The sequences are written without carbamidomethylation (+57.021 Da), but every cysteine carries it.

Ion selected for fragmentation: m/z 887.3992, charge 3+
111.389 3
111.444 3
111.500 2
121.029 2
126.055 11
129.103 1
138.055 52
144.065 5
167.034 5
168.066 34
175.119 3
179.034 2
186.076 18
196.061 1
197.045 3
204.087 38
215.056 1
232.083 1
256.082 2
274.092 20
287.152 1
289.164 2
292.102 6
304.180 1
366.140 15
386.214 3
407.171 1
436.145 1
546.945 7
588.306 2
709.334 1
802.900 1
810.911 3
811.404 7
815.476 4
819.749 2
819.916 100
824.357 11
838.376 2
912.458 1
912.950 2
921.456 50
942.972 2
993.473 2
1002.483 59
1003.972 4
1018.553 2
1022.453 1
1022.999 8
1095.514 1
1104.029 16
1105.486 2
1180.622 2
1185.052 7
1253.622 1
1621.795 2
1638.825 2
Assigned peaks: 175.119 y1, 289.164 y2, 386.214 y3, 815.476 y7, 304.180 b2, 709.334 b5, 824.357 b6, 1253.622 b10, 287.152 b2-NH3, 138.055 HexNAc fragment oxonium, 144.065 HexNAc fragment oxonium, 168.066 HexNAc-2H2O oxonium, 186.076 HexNAc-H2O oxonium, 204.087 HexNAc oxonium, 274.092 NeuAc-H2O oxonium, 292.102 NeuAc oxonium, 366.140 HexHexNAc oxonium, 546.945 Y0+++, 819.916 Y0++, 921.456 Y1++, 1638.825 Y0
Ranked matches:
- FREFEDSTLKPNR with O-linked sugar of composition HexNAc2Hex2NeuAc1 (+1021.360 Da) (unlocalised): 0.90
Precursor neutral mass: 2659.176 Da

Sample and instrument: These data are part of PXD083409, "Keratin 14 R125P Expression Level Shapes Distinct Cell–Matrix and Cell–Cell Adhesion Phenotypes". Sample from Homo sapiens. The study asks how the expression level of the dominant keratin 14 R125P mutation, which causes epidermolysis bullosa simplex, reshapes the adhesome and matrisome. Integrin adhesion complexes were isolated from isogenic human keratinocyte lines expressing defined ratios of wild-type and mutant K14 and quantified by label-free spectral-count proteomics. Sample conditions: material: integrin adhesion complexes from keratinocytes; time: 72 h culture; extract: DTBP-crosslinked integrin adhesion complex isolation, in-gel trypsin digestion. The protease used was trypsin. Which instrument? Q Exactive HF.